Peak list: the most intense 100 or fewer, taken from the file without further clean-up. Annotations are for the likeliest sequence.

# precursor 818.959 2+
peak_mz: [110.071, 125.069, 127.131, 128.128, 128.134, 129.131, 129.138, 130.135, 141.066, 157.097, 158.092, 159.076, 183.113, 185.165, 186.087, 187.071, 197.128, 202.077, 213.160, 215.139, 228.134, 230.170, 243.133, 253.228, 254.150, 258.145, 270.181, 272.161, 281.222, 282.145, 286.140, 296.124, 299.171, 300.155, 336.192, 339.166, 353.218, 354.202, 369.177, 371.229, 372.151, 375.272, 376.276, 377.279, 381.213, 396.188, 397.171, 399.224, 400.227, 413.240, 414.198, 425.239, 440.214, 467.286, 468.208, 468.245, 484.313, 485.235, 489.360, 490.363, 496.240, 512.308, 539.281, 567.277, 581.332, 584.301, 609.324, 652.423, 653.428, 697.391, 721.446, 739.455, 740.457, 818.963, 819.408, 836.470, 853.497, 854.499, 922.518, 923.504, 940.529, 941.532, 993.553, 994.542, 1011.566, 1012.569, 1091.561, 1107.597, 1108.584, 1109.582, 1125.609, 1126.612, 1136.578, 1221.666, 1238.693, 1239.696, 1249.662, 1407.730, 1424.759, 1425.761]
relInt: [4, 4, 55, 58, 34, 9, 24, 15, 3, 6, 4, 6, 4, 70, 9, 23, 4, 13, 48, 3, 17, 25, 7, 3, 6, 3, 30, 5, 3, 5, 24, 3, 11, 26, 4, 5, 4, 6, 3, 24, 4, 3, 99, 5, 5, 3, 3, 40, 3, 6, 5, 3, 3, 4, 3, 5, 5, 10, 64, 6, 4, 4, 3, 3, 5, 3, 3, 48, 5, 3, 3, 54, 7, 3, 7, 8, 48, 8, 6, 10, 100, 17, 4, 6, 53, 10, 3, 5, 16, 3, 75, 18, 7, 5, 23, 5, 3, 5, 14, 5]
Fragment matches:
ion	m/z
tag reporter	127.131
tag reporter	128.128
tag reporter	128.134
tag reporter	129.131
tag reporter	129.138
tag reporter	130.135
internal-AS-18	141.066
internal-VG	157.097
internal-NA-28	158.092
internal-AS	159.076
a2	185.165
internal-NA	186.087
internal-GE	187.071
b2	213.160
internal-EI-28	215.139
internal-IN	228.134
intact tag	230.170
internal-EI	243.133
b3	270.181
internal-GEI-18	282.145
internal-VGE	286.140
internal-INA	299.171
internal-GEI	300.155
a4	371.229
y1	376.276
y1 iso1	377.279
b4-18	381.213
b4	399.224
b4 iso1	400.227
internal-GEIN	414.198
a5	484.313
y2	489.360
y2 iso1	490.363
b5	512.308
b6-17	609.324
y3	652.423
y3 iso1	653.428
b7	697.391
y4-18	721.446
y4	739.455
y4 iso1	740.457
precursor(2+)	818.963
y5-17	836.470
y5	853.497
y5 iso1	854.499
y6-18	922.518
y6-17	923.504
y6	940.529
y6 iso1	941.532
y7-18	993.553
y7-17	994.542
y7	1011.566
y7 iso1	1012.569
y8-18	1107.597
y8-17	1108.584
y8-17 iso1	1109.582
y8	1125.609
y8 iso1	1126.612
y9-17	1221.666
y9	1238.693
y9 iso1	1239.696
y11-17	1407.730
y11	1424.759
y11 iso1	1425.761
Interpretation: LVGEINASNSYIK[TMT6plex] (0.99)
Chemical formula: C70[13C]4H122N17[15N]O23
Explained intensity: 90%
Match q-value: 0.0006
Observed mass: 1635.903 Da
Order taken from the database: L1-V2

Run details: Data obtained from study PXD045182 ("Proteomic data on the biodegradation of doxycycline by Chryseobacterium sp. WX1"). This sample is of Chryseobacterium sp. P567 origin. Sample conditions: strain: WX1; material: cells; time: 24 h; medium: doxycycline degradation medium. Peptides were produced with trypsin as the protease. Spectra were recorded on Orbitrap Exploris 480 using HCD fragmentation.